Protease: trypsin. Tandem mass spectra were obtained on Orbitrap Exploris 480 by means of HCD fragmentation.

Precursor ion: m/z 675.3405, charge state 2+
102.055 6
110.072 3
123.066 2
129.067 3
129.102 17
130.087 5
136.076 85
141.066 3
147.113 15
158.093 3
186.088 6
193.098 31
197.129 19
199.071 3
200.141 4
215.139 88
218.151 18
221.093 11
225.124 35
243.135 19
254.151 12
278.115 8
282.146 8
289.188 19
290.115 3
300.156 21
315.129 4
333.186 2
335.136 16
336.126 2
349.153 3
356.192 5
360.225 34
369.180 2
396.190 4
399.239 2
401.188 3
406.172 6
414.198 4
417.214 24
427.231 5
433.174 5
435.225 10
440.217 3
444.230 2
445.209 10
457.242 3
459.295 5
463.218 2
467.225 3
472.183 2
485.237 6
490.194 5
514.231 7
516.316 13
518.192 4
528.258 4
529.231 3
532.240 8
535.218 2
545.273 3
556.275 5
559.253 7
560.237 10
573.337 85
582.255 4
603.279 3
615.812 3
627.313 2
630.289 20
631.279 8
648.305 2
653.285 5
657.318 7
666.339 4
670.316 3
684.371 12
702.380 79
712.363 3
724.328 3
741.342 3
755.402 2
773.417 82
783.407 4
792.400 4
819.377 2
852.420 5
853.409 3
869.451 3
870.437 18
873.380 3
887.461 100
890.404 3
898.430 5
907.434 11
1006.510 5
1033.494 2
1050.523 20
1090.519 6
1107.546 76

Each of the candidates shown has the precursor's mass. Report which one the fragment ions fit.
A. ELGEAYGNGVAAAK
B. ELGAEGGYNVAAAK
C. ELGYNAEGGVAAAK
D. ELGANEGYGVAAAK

Pick C, ELGYNAEGGVAAAK. Totals of matched b and y ions: 10 for A, 10 for B, 17 for C and 11 for D.

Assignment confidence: 99%
Labelled peaks: a1 102.06, y1-H2O 129.10, y1-NH3 130.09, imm(Y) 136.08, y1 147.11, int NA-CO 158.09, int NA 186.09, int GY-CO 193.10, y2-H2O 200.14, a2 215.14, y2 218.15, int GY 221.09, b2-H2O 225.12, b2 243.14, int YN 278.12, b3-H2O 282.15, y3 289.19, b3 300.16, int NAE 315.13, int GYN 335.14, int YNA 349.15, y4 360.23, int GYNA 406.17, y10-H2O^2 435.23, y10^2 444.23, b4-H2O 445.21, y5 459.30, b4 463.22, y6 516.32, y12-H2O^2 545.27, b5-H2O 559.25, b5-NH3 560.24, y7 573.34, b6-H2O 630.29, b6-NH3 631.28, b6 648.31, precursor-H2O^2 666.34, y8-H2O 684.37, y8 702.38, y9-H2O 755.40, y9 773.42, y10-H2O 869.45, y10-NH3 870.44, b9-H2O 873.38, y10 887.46, y11-NH3 1033.49, y11 1050.52, y12-NH3 1090.52, y12 1107.55